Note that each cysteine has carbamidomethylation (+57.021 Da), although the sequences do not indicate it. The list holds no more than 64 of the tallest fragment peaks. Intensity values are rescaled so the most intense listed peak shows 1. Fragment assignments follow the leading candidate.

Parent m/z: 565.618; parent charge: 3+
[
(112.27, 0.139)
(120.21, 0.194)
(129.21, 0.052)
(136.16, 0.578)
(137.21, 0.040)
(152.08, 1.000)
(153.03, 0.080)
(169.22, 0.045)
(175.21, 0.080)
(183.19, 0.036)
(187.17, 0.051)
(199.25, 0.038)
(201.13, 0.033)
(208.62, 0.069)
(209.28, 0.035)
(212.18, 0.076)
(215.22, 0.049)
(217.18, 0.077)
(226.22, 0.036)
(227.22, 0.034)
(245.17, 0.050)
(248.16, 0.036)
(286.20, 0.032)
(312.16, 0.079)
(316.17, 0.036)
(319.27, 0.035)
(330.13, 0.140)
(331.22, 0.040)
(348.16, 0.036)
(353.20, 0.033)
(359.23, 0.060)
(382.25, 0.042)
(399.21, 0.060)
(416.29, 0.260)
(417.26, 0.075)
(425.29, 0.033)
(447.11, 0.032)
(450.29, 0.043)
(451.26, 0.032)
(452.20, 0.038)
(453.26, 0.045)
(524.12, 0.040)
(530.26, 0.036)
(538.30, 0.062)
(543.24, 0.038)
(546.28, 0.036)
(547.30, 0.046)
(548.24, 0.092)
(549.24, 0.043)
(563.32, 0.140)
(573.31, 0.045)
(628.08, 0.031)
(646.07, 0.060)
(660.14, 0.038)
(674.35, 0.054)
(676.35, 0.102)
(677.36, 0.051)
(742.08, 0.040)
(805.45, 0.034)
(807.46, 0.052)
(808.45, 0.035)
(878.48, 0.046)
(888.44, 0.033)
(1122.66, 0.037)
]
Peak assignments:
120.21: imm F
175.21: y1
187.17: a2
208.62: y4^2
215.22: b2
245.17: y2-17
312.16: b3
319.27: y3
399.21: y4-17
416.29: y4
417.26: y4 13C
546.28: y5-17
563.32: y5
573.31: b5
676.35: y6
677.36: y6 13C
807.46: y7
808.45: y7 13C
878.48: y8
888.44: b8
1122.66: y10
Potential peptides:
1. VDPNFPFAMLFPGSR: confident, 99%
Mods: none
Monoisotopic mass: 1693.8286 Da
Explained intensity: 31%
Bonds covered: 10 of 14
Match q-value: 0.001
Source protein: Phosphatidylglycerol--prolipoprotein diacylglyceryl transferase (lgt, P60956)
Organism: Escherichia coli
Stretches of unproven order: V1-D2, N4-F5, P6-F7, G13-S14

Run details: Sample organism: Escherichia coli. The sample: material: cell pellet; medium: Mueller-Hinton II broth; time: overnight culture. Peptides were produced with trypsin as the protease. Spectra from Orbitrap Fusion Lumos, fragmentation method HCD. MS2 resolution: low (0.5 m/z tolerance).